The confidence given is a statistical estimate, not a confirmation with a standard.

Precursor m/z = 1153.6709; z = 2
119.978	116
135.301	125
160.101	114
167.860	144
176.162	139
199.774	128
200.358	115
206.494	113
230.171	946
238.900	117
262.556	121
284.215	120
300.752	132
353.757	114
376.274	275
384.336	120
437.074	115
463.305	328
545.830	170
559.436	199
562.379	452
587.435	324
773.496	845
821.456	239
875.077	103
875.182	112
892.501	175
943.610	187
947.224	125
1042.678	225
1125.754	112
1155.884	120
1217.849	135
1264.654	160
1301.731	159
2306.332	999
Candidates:
  [TMT6plex]-K[TMT6plex]ADIGVAMGIAGSDVSK[TMT6plex] - very strong, 99%
Modified residues: a TMT 6/10/11-plex tag on the N-terminus, a TMT 6/10/11-plex tag on K1 and a TMT 6/10/11-plex tag on K17
Molecular formula: C92[13C]12H179N22[15N]3O30S
Calculated mass: 2305.3284 Da
Precursor error: -0.5 ppm
Explained intensity: 53%
Source protein: Sodium/potassium-transporting ATPase subunit alpha-3 (Atp1a3, Q6PIC6)
Residues: 717-733
Observed mass: 2305.327 Da
Stretches of unproven order: A2-D3, I4-G5, A7-I10, G12-D14
Annotation: 230.171 = tag ion; 376.274 = y1+; 463.305 = y2+; 559.436 = a1+; 562.379 = y3+; 587.435 = b1+; 773.496 = b3+; 821.456 = y6+; 892.501 = y7+; 943.610 = b5+; 1042.678 = b6+; 1264.654 = y11+

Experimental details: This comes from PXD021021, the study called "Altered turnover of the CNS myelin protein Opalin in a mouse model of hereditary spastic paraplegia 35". The origin of the sample is Mus musculus. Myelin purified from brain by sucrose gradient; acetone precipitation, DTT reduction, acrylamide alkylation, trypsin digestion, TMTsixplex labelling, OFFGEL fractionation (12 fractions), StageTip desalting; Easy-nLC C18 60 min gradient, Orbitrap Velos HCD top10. Conditions of this sample: material: brain myelin; mixed conditions: wild type and FA2H knockout at 6, 13 and 17 months. Protease for the digest: trypsin. The instrument used was LTQ Orbitrap Velos. Processing: isotope clusters collapsed and converted to charge 1; other peaks left as measured.